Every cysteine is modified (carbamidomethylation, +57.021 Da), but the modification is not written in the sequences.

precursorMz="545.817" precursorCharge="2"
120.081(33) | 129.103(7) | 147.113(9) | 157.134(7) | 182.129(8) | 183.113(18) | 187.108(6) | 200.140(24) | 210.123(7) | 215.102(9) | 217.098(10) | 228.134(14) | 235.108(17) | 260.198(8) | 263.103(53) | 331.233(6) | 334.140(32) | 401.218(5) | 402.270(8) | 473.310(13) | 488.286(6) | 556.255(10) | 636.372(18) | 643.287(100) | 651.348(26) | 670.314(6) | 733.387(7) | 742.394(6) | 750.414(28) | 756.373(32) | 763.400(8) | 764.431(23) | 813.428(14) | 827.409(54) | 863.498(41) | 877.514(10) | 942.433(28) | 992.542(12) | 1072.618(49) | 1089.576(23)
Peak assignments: 147.113 -> y1 +K, 260.198 -> y2 +L, 331.233 -> y3 +A, 402.270 -> y4 +A, 473.310 -> y5 +A, 636.372 -> y6 +Y, 750.414 -> y7 +N, 863.498 -> y8 +L, 228.134 -> b2 +QV, 129.103 -> y1-18, 733.387 -> y7-17, 210.123 -> b2-18, 742.394 -> b7-18, 813.428 -> b8-18, 200.140 -> a2
Leading candidate: QVLNYAAALK
Match probability: 99%
Modifications: none | Molecular formula: C50H83N13O14 | Cleavages seen: 8 of 9 | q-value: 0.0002 | Protein's organism: Trichoplusia ni | Observed mass: 1089.619 Da | Order not fixed by the main ion series: Q1-V2

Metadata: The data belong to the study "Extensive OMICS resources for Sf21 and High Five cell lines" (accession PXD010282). Species listed for the study: Spodoptera frugiperda and Trichoplusia ni. Experimental condition: strain: High Five; material: cells; extract: tryptic peptides, high pH reversed-phase prefractionated; method: MaxQuant Andromeda peak list, HCD FTMS. Digested with trypsin. Charge deconvolution was applied to those fragments whose charge was readable.